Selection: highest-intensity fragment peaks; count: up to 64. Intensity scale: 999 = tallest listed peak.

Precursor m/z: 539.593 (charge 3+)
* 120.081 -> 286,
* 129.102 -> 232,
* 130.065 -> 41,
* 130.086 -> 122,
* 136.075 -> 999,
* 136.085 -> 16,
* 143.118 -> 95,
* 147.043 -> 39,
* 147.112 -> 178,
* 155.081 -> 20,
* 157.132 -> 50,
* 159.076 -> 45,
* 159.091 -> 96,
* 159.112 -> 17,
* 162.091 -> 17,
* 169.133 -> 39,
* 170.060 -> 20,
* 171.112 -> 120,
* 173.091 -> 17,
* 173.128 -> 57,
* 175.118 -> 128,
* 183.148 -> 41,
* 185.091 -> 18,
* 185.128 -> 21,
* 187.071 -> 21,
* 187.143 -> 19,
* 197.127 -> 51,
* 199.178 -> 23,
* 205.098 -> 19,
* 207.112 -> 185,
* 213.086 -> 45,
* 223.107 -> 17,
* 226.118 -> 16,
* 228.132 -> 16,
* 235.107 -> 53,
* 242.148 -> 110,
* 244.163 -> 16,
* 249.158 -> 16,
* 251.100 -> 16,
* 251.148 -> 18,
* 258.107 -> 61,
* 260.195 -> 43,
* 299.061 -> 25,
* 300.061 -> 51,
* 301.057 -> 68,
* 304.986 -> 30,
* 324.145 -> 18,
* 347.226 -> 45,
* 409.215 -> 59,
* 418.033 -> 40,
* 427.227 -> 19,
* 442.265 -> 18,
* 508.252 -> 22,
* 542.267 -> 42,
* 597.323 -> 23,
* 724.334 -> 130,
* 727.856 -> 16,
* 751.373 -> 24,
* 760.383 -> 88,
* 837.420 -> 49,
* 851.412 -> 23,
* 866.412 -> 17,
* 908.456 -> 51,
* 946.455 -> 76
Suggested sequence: YADALHWYSYSLK, secure
Modifications: none
Explained intensity: 56%
Bond coverage: 8 of 12
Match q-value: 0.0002
Protein: Testis-expressed protein 11 (Tex11, Q14AT2)
Measured neutral mass: 1615.757 Da
Order not shown by the fragments: Y1-A2, D3-L5, S9-Y10
Ions assigned: y1 +K = 147.11; y2 +L = 260.20; y3 +S = 347.23; y5 +SY = 597.32; y6 +Y = 760.38; y7 +W = 946.46; y8^2 +H = 542.27; b2 +YA = 235.11; y1-H2O = 129.10; y1-NH3 = 130.09; a2 = 207.11; internal-AL-CO = 157.13; internal-AD-CO = 159.08; internal-AL = 185.13; internal-AD = 187.07; internal-YS-CO = 223.11; internal-YS = 251.10; internal-LH = 251.15; internal-ADA = 258.11; internal-HW = 324.15; Imm-Y = 136.08; Imm-W = 159.09

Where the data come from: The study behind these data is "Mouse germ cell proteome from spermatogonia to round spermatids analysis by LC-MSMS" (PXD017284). This sample is of Mus musculus origin. Recorded for this sample: material: male germ cells; fraction: fraction 4. Protein cleavage by trypsin. Fragment spectra were generated by HCD and measured on Q Exactive HF.